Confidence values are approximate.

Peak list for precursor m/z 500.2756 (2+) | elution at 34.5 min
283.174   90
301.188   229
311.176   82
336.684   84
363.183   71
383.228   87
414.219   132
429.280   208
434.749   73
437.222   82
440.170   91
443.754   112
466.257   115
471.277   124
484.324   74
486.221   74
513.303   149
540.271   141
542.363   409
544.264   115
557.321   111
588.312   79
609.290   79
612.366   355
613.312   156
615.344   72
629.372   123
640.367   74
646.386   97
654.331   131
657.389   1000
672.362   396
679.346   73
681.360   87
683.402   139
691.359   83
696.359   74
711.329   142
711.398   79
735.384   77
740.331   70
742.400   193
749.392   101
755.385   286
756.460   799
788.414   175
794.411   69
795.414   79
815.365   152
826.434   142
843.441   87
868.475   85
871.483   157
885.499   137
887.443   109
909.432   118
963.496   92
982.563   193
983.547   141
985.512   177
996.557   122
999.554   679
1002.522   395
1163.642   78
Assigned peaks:
283.17,y3-H2O
301.19,y3
429.28,y4
542.36,y5
640.37,y6-NH3
657.39,y6
681.36,b7-H2O
756.46,y7
868.48,y8-NH3
885.50,y8
Peptide: GGEVDLKGPK
Confidence in the match: 0.99
Calculated mass: 998.5397 Da; Precursor error: -3.0 ppm; Matched intensity: 29%; Backbone bonds with an ion: 6 of 9; Specificity: one end was not made by the enzyme; Stretches of unproven order: G8-K10

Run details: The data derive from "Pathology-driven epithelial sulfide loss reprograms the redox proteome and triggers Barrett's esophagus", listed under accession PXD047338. Source species: Homo sapiens. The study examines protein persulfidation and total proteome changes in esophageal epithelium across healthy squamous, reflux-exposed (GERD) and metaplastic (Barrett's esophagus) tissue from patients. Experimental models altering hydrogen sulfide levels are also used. Recorded for this sample: material: esophageal biopsy. The digesting enzyme was trypsin. Run on timsTOF Pro 2.